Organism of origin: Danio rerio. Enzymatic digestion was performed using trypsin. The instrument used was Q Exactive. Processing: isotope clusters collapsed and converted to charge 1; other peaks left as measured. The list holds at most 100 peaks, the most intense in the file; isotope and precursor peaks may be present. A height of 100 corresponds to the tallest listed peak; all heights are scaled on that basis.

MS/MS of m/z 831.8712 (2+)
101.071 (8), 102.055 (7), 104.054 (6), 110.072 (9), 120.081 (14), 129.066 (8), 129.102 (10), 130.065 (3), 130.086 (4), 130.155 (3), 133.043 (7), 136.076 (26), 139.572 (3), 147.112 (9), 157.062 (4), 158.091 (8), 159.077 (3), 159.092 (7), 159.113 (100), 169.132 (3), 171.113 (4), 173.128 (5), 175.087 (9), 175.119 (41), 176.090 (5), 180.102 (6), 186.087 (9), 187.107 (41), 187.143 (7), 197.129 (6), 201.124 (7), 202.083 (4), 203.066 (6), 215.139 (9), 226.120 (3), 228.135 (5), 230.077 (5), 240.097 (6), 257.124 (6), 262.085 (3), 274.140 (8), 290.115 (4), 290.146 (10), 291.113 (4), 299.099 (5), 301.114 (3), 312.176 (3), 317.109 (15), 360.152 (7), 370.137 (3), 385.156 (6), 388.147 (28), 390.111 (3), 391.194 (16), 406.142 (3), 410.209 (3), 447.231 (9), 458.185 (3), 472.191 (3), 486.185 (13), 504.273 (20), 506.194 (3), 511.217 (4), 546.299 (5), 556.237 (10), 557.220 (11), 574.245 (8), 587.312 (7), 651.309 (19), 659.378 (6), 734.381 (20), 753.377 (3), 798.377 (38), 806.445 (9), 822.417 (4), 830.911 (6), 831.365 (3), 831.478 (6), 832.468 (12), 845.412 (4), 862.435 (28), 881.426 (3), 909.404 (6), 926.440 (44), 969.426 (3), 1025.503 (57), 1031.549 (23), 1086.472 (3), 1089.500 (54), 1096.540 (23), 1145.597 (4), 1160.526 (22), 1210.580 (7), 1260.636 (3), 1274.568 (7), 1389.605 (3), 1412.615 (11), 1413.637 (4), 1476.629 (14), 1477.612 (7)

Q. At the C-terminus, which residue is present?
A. It is arginine (R).

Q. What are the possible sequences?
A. {"SVSDNAYQFM[+15.9949]LTDR": "99%"}

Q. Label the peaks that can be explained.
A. 101.07 imm Q; 104.05 imm M; 120.08 imm F; 136.08 imm Y; 158.09 y1-NH3; 159.11 a2; 175.12 y1; 186.09 int NA; 187.11 b2; 187.14 int LT-CO; 197.13 int LT-H2O; 202.08 int DN-CO; 203.07 int SD; 215.14 int LT; 230.08 int DN; 274.14 b3; 290.15 y2; 299.10 int SDN-H2O; 301.11 int DNA; 317.11 int SDN; 388.15 int SDNA; 391.19 y3; 486.19 b5-NH3; 504.27 y4; 556.24 b6-H2O; 557.22 b6-NH3; 574.25 b6; 587.31 y5-CH4SO; 651.31 y5; 734.38 y6-CH4SO; 798.38 y6; 862.44 y7-CH4SO; 909.40 y7-NH3; 926.44 y7; 1025.50 y8-CH4SO; 1089.50 y8; 1096.54 y9-CH4SO; 1160.53 y9; 1210.58 y10-CH4SO; 1274.57 y10; 1389.61 y11; 1476.63 y12

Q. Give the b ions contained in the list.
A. b2, b3 and b6.

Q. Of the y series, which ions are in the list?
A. y1, y2, y3, y4, y5, y6, y7, y8, y9, y10, y11 and y12.

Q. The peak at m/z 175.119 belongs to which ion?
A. It is y1 at m/z 175.119: the last residue (R), charge 1+.